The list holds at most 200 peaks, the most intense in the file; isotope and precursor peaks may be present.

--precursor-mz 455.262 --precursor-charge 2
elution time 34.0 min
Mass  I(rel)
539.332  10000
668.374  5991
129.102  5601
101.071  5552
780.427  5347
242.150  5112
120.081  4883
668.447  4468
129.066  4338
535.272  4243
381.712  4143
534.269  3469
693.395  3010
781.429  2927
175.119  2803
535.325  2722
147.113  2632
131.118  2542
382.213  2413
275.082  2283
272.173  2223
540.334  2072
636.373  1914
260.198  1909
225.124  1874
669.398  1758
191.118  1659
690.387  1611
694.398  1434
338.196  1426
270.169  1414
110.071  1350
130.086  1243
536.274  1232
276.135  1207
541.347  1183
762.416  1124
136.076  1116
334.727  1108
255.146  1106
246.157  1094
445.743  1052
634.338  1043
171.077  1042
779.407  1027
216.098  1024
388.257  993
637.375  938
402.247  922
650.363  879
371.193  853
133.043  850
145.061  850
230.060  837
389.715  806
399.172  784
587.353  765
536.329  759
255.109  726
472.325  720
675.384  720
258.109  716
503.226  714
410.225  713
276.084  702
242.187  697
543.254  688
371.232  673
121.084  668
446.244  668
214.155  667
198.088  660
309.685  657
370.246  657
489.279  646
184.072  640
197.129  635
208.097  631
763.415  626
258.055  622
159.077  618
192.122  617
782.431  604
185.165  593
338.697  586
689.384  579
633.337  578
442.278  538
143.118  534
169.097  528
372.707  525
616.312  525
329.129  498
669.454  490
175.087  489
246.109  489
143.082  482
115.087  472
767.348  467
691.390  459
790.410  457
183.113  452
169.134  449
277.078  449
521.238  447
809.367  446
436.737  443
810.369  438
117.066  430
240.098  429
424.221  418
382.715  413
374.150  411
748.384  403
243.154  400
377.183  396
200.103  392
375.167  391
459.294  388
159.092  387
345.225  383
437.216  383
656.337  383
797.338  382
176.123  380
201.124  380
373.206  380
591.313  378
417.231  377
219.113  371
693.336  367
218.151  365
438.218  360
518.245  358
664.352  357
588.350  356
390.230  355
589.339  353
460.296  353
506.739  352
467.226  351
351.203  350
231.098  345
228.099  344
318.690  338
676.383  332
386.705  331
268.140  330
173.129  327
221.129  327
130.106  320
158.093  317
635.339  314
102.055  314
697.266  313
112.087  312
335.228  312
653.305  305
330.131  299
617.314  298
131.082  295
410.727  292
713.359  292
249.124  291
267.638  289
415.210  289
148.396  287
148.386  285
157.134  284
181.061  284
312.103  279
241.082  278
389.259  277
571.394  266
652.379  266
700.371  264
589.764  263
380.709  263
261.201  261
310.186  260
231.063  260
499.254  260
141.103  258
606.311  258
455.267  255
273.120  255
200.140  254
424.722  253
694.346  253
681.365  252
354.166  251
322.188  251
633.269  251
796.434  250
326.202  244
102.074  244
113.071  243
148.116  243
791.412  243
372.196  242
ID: LQEPAVPR [99%]
Mods: none | Formula: C40H68N12O12 | Theoretical neutral mass: 908.5080 Da | Explained intensity: 24% | Bonds covered: 6 of 7 | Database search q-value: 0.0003 | Order taken from the database: A5-V6
Labelled peaks:
y1 +R 175.119
y2 +P 272.173
y4 +AV 442.278
y5 +P 539.332
y5²⁺ 270.169
y6 +E 668.374
y7 +Q 796.434
b2 +LQ 242.150
b3 +E 371.193
y1-NH3 158.093
y2-NH3 255.146
y6-H2O 650.363
y7-NH3 779.407
y7-H2O²⁺ 389.715
b2-NH3 225.124
b3-NH3 354.166
a2 214.155
imm(Q) 101.071
imm(E) 102.055
imm(R-NH3) 112.087
imm(Q)+i 102.074
y1+i 176.123
b2+i 243.154
b3+i 372.196
y5+i 540.334
Further peaks fit a co-eluting peptide: GASGTFQLK [z=2] - b2 129.066, y1 147.113, b3 216.098, y2 260.198, b4 273.120, y3 388.257, b6 521.238, y4 535.325, y5 636.373, y6 693.395, y7 780.427

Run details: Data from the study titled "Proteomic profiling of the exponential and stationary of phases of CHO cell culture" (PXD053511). Taxonomy: Cricetulus griseus. Digestion enzyme: trypsin. MS/MS on Orbitrap Eclipse, fragmentation by HCD.